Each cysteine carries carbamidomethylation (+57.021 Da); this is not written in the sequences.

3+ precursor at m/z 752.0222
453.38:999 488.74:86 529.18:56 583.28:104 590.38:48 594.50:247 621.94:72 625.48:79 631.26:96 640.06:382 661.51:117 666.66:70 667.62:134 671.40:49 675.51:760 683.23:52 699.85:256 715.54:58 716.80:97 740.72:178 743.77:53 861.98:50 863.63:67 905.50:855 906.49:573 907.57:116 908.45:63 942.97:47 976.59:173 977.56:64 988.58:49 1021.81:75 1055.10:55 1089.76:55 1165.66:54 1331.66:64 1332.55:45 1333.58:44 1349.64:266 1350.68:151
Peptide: VISAASCTTNCLAPM[Oxidation]ADTLNK
How sure: 99%
Modified residues: oxidation on M15
Formula: C91H156N26O34S3
Calculated monoisotopic mass: 2253.0439 Da
Mass error: +0.4 ppm
Share of listed intensity explained: 75%
Source protein: Glyceraldehyde-3-phosphate dehydrogenase (gap, A0AAC9QQJ1)
Protein positions: 147-167
Protein's organism: Eubacterium limosum
Matched peaks:
453.38 999 y8++
488.74 86 y9++
529.18 56 b6
583.28 104 b11++
590.38 48 y5
594.50 247 unknown
621.94 72 unknown
625.48 79 y11++
631.26 96 b12-H2O++ or b12-NH3++
640.06 382 b12++
661.51 117 y6
666.66 70 unknown
667.62 134 unknown
671.40 49 b7-H2O
675.51 760 b13++
683.23 52 unknown
699.85 256 unknown
715.54 58 unknown
716.80 97 unknown
740.72 178 unknown
743.77 53 unknown
861.98 50 unknown
863.63 67 unknown
905.50 855 y8
906.49 573 y8 13C
907.57 116 unknown
908.45 63 unknown
942.97 47 unknown
976.59 173 y9
977.56 64 y9 13C
988.58 49 unknown
1021.81 75 y19++
1055.10 55 unknown
1089.76 55 y10
1165.66 54 b11
1331.66 64 b13-H2O
1332.55 45 b13-H2O 13C
1333.58 44 unknown
1349.64 266 b13
1350.68 151 b13 13C

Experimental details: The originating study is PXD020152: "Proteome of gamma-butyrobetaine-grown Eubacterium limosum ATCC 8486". The origin of the sample is Eubacterium limosum. Experimental condition: strain: ATCC 8486; genome: CP019962.1; material: cells; treatment: gamma-butyrobetaine as growth substrate; dose: 50 mM; medium: defined anaerobic low salt medium. The proteins had been digested by trypsin. Spectrometer: Orbitrap Fusion. Fragments were measured at unit resolution, so match them within 0.5 m/z.